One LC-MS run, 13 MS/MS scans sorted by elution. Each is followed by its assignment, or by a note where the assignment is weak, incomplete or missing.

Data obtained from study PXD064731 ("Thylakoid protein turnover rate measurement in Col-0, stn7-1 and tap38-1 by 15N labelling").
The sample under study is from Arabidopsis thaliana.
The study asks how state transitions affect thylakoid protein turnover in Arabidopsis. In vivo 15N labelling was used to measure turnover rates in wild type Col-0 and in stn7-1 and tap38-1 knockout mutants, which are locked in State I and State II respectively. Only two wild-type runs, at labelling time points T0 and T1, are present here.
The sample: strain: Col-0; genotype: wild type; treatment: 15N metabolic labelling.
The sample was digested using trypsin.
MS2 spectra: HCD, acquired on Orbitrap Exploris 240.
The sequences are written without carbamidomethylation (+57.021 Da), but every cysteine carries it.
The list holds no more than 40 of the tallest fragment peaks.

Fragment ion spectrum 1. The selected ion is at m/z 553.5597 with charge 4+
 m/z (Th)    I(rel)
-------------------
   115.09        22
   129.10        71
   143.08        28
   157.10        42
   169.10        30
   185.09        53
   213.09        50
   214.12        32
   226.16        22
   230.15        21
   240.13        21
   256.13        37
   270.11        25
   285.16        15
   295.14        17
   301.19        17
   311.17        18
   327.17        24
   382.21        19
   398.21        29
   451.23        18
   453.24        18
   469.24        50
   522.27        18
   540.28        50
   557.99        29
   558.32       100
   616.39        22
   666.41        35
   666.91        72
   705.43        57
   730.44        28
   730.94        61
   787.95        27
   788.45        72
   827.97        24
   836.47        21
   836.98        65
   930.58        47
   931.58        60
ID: SPAAAAAPDGATATKPKPPPIGPK (99%)
Peaks accounted for: {"y3 +GPK": 301.19, "y7": 705.43, "y9 +PK": 930.58, "y13++": 666.41, "y15++ +GA": 730.44, "y16++ +D": 787.95, "y17++ +P": 836.47, "y17+++": 557.99, "b2 +SP": 185.09, "b3 +A": 256.13, "b4 +A": 327.17, "b5 +A": 398.21, "b6 +A": 469.24, "b7 +A": 540.28, "y1-H2O": 129.10, "y2-H2O": 226.16, "b6-H2O": 451.23, "b7-H2O": 522.27, "a2": 157.10, "internal-AA-CO": 115.09, "internal-AA": 143.08, "internal-PA": 169.10, "internal-PD": 213.09, "internal-AAA": 214.12, "internal-TK": 230.15, "internal-PAA": 240.13, "internal-PDG": 270.11, "internal-AAAA": 285.16, "internal-PAAA": 311.17, "internal-PAAAA": 382.21, "internal-PAAAAA": 453.24}

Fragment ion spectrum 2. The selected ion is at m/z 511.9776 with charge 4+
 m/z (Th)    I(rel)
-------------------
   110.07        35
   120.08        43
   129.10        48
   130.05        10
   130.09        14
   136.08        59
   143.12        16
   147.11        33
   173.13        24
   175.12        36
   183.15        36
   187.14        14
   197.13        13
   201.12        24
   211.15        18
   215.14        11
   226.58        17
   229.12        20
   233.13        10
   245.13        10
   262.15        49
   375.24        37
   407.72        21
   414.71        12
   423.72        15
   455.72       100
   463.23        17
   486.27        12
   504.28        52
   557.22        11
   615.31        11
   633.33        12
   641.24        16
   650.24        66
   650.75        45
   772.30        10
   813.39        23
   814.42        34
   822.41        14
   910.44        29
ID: ADAHDFDSHTSDLEEISR (90%)
Peaks accounted for: {"y1 +R": 175.12, "y2 +S": 262.15, "y3 +I": 375.24, "y4 +E": 504.28, "y5 +E": 633.33, "b7": 772.30, "b12++": 650.24, "y2-NH3": 245.13, "y4-H2O": 486.27, "y5-H2O": 615.31, "b12-H2O++": 641.24, "immonium H": 110.07, "immonium F": 120.08}

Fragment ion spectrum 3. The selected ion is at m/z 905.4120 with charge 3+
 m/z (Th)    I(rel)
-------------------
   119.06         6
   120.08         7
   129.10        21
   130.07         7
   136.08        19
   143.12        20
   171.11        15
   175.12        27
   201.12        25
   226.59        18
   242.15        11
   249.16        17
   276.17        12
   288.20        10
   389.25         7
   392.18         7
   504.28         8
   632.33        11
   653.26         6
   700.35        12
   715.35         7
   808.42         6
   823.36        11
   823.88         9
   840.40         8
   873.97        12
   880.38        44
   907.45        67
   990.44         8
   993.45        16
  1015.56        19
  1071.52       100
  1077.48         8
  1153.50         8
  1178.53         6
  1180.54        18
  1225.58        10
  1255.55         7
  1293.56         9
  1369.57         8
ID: QTDGDRWRGLAYDTSDDQQDITR picked at isotope +2 (55%); or Q(deam)TDGDRWRGLAYDTSDDQQDITR picked at isotope +1 (35%)
A deamidated peptide is hard to tell from a heavier isotope of the unmodified one.
Peaks accounted for (first sequence): {"y1 +R": 175.12, "y2 +T": 276.17, "y3 +I": 389.25, "y4 +D": 504.28, "y5 +Q": 632.33, "y8 +DDQ": 990.44, "y9 +S": 1077.48, "y10 +T": 1178.53, "y11 +D": 1293.56, "b20-H2O++": 1153.50, "immonium Y": 136.08}

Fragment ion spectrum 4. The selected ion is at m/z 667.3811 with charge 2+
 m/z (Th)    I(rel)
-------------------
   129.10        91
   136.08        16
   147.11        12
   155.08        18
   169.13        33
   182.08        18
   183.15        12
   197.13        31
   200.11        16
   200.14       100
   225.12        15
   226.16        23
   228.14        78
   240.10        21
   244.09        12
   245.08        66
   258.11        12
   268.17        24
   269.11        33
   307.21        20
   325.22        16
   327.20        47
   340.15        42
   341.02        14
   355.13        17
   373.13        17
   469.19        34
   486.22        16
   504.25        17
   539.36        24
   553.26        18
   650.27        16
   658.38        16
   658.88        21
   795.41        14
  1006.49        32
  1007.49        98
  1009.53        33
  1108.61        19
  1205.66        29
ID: KPVTLKPGIMSY (99%)
Peaks accounted for: {"y1 +Y": 182.08, "y2 +S": 269.11, "y7": 795.41, "y9 +TL": 1009.53, "y10 +V": 1108.61, "y11 +P": 1205.66, "b2 +KP": 226.16, "b3 +V": 325.22, "b5 +TL": 539.36, "b3-H2O": 307.21, "p-H2O++": 658.38, "p-NH3++": 658.88, "internal-PGI": 268.17, "immonium Y": 136.08}

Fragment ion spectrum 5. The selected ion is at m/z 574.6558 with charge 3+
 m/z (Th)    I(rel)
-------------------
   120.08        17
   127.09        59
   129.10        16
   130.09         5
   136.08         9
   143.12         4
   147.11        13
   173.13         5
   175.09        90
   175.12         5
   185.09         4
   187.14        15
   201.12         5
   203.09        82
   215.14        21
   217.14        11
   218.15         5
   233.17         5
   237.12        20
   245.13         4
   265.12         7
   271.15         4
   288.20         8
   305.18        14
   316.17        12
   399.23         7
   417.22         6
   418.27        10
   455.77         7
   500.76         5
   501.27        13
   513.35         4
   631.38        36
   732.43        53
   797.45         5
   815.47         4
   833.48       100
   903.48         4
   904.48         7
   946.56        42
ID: TYVSATSTGEVLPIKR (25%); or KKTGGISFNTTTPLTR (15%); or none of these (60%)
More than one peptide fits the precursor and some of the fragments.
Peaks accounted for (first sequence): {"y1 +R": 175.12, "y4 +PIK": 513.35, "b2 +TY": 265.12, "a2": 237.12, "immonium Y": 136.08}

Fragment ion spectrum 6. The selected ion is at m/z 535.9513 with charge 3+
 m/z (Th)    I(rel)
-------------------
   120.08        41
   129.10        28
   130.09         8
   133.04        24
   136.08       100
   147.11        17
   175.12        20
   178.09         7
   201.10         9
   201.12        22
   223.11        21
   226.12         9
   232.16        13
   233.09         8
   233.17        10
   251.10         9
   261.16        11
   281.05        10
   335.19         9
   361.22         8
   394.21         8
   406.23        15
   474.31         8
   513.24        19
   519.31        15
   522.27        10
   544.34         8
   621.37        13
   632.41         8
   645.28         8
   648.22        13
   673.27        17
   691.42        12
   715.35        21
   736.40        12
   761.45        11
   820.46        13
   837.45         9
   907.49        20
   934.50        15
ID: TN(deam)KPQFQEIIASTK (35%); or TNKPQ(deam)FQEIIASTK (25%); or TNKPQFQ(deam)EIIASTK (25%); or none of these (15%)
Too few site-determining ions to place the modification firmly.
Peaks accounted for (first sequence): {"y1 +K": 147.11, "y3 +ST": 335.19, "y4 +A": 406.23, "y5 +I": 519.31, "y6 +I": 632.41, "y7 +E": 761.45, "y1-H2O": 129.10, "y1-NH3": 130.09, "immonium F": 120.08}

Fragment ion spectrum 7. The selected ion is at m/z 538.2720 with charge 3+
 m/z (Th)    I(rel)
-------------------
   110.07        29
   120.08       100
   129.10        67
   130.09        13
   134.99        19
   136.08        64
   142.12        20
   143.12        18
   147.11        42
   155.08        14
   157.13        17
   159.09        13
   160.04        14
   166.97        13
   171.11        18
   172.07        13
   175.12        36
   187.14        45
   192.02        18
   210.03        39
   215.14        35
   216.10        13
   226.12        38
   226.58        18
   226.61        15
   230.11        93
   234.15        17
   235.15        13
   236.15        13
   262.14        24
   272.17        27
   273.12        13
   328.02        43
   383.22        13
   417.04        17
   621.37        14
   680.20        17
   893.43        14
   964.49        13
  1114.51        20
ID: ITNGLDFEDKLHPGG (50%); or none of these (50%)
Peaks accounted for: {"y3 +PGG": 230.11, "y10": 1114.51, "b2 +IT": 215.14, "a2": 187.14, "internal-TNG": 273.12, "immonium H": 110.07, "immonium F": 120.08}

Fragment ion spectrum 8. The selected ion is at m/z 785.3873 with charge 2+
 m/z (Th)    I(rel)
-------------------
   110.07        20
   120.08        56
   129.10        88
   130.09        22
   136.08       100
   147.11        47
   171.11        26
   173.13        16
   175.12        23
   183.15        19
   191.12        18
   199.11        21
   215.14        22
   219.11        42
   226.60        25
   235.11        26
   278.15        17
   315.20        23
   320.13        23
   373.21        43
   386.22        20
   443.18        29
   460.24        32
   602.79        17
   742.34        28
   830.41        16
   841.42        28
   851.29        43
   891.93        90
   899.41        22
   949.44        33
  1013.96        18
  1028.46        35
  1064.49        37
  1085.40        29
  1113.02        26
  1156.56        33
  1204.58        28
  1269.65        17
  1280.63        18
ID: FAAPNQ(deam)VATIYDMK (45%); or FAAPN(deam)QVATIYDMK (35%); or none of these (20%)
Too few site-determining ions to place the modification firmly.
Peaks accounted for (first sequence): {"y1 +K": 147.11, "y2 +M": 278.15, "y7": 841.42, "y11": 1280.63, "b2 +FA": 219.11, "y1-H2O": 129.10, "y1-NH3": 130.09, "a2": 191.12, "immonium F": 120.08, "immonium Y": 136.08}

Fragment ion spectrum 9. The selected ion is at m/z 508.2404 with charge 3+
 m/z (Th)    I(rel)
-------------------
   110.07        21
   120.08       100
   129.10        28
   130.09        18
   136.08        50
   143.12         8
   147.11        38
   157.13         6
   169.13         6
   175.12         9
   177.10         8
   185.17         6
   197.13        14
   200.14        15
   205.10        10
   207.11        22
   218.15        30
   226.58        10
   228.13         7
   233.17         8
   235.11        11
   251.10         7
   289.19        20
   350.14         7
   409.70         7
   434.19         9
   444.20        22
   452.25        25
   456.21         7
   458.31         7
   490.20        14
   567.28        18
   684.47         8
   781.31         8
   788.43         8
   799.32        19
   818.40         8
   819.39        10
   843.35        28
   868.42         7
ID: LFDTIDNLDYAAK with an aluminium ion in place of three protons (+23.958 Da) (unlocalised) (90%)
Peaks accounted for: {"y1 +K": 147.11, "y2 +A": 218.15, "y3 +A": 289.19, "y4 +Y": 452.25, "y5 +D": 567.28, "b7": 843.35, "y1-H2O": 129.10, "y1-NH3": 130.09, "y2-H2O": 200.14, "a2": 233.17, "internal-YA-CO": 207.11, "internal-NL": 228.13, "internal-YA": 235.11, "internal-DYA": 350.14, "immonium F": 120.08, "immonium Y": 136.08}

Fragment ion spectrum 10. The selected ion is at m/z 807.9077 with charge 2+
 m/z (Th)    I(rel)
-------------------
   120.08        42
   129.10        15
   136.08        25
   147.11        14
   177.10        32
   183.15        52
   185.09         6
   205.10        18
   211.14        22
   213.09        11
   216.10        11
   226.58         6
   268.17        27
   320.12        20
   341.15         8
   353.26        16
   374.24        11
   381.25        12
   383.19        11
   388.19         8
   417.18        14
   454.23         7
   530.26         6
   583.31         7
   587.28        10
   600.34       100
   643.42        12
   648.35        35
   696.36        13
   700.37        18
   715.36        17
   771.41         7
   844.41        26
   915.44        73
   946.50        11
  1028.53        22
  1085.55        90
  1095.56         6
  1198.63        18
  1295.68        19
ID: GFDPLGLAEDPENLK (99%)
Peaks accounted for: {"y1 +K": 147.11, "y3 +NL": 374.24, "y5 +PE": 600.34, "y6 +D": 715.36, "y7 +E": 844.41, "y8 +A": 915.44, "y9 +L": 1028.53, "y10 +G": 1085.55, "y11 +L": 1198.63, "y12 +P": 1295.68, "y12++": 648.35, "b2 +GF": 205.10, "b3 +D": 320.12, "b4 +P": 417.18, "b5 +L": 530.26, "b6 +G": 587.28, "b7 +L": 700.37, "b8 +A": 771.41, "y1-H2O": 129.10, "y5-NH3": 583.31, "a2": 177.10, "internal-PL-CO": 183.15, "internal-DP-CO": 185.09, "internal-PL": 211.14, "internal-DP": 213.09, "internal-PLG": 268.17, "internal-PEN": 341.15, "internal-PLGL": 381.25, "internal-DPLG": 383.19, "internal-PENL": 454.23, "immonium F": 120.08}

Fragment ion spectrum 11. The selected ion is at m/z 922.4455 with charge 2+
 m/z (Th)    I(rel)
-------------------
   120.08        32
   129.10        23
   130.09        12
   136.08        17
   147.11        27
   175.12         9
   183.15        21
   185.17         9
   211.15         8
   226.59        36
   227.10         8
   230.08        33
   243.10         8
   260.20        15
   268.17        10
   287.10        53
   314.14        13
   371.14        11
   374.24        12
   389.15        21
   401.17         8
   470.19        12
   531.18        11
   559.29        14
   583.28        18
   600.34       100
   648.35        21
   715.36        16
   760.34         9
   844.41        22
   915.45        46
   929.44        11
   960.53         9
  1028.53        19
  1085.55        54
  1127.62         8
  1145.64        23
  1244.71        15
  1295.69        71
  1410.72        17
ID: DNGFDPLGLAEDPENLK (99%)
Peaks accounted for: {"y1 +K": 147.11, "y2 +L": 260.20, "y3 +N": 374.24, "y5 +PE": 600.34, "y6 +D": 715.36, "y7 +E": 844.41, "y8 +A": 915.45, "y9 +L": 1028.53, "y10 +G": 1085.55, "y12 +PL": 1295.69, "y12++": 648.35, "y13 +D": 1410.72, "b2 +DN": 230.08, "b3 +G": 287.10, "b9": 929.44, "y1-H2O": 129.10, "y1-NH3": 130.09, "b5-H2O": 531.18, "internal-PL-CO": 183.15, "internal-PL": 211.15, "internal-PE": 227.10, "internal-PLG": 268.17, "immonium F": 120.08}

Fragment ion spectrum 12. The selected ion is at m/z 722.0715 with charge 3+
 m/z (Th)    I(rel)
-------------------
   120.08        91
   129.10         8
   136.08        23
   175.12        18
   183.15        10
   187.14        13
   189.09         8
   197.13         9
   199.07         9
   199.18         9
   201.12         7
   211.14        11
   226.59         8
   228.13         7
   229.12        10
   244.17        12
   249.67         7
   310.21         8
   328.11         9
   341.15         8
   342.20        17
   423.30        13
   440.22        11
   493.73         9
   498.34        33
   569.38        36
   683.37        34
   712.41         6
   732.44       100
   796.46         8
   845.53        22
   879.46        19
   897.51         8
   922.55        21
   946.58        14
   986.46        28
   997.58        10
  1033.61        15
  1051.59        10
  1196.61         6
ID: LDILINAEMVEPLSTIVHR picked at isotope +1 (85%); or none of these (15%)
Peaks accounted for: {"y1 +R": 175.12, "y6": 712.41, "y8 +PL": 922.55, "y9 +E": 1051.59, "b2 +LD": 229.12, "b3 +I": 342.20, "a2": 201.12}

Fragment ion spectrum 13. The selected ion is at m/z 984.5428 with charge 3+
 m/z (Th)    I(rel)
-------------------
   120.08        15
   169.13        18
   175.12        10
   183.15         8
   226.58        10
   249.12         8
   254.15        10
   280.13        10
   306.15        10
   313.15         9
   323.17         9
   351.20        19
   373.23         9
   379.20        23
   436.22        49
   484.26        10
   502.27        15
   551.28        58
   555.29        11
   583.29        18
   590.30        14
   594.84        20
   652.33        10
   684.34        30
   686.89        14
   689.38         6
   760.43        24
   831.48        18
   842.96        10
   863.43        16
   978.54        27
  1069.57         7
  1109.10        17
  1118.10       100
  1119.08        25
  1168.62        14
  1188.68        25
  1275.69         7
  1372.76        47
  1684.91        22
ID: LFPGPHLYAGAGITVLWAAAAALVPAM(ox)QK picked at isotope +1 (45%); or YSVFRIGPVWSVSMAAAVM(ox)GLVLLGRR (10%); or none of these (45%)
More than one peptide fits the precursor and some of the fragments.
Peaks accounted for (first sequence): {"y5": 590.30, "y6 +V": 689.38, "y11-NH3": 1069.57, "p-NH3+++": 978.54, "immonium F": 120.08}